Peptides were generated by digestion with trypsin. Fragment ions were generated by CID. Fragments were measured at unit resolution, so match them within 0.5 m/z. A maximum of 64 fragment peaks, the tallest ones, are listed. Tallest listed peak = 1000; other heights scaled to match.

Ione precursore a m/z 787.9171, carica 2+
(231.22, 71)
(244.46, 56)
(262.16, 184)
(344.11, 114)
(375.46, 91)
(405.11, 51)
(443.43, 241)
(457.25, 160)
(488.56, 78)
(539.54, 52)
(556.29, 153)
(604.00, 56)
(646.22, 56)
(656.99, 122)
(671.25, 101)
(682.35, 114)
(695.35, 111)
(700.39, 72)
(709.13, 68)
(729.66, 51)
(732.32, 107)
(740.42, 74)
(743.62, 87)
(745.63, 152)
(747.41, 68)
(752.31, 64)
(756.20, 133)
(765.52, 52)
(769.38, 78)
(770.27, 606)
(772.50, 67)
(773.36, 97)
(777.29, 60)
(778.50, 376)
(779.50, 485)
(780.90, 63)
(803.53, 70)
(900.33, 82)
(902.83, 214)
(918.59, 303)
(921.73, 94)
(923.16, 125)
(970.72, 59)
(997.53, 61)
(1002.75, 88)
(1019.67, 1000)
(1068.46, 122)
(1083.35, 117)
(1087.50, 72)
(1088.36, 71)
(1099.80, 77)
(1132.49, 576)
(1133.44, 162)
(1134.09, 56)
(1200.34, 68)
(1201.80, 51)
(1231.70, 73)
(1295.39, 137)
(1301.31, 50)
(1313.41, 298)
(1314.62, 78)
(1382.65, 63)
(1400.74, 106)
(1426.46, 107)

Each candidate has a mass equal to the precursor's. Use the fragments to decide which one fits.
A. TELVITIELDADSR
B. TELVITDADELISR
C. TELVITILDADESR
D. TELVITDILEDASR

B, sequence TELVITDADELISR. The matched b and y ions number 13 for A, 19 for B, 13 for C and 14 for D.

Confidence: secure, 99%
Ions assigned: 262.16 -> y(2); 375.46 -> y(3); 732.32 -> y(6); 803.53 -> y(7); 918.59 -> y(8); 1019.67 -> y(9); 1132.49 -> y(10); 1231.70 -> y(11); 231.22 -> b(2); 344.11 -> b(3); 443.43 -> b(4); 556.29 -> b(5); 772.50 -> b(7); 1087.50 -> b(10); 1313.41 -> b(12); 1400.74 -> b(13); 900.33 -> y(8)-H2O; 1382.65 -> b(13)-H2O; 778.50 -> precursor-H2O++; 1133.44 -> y(10) iso1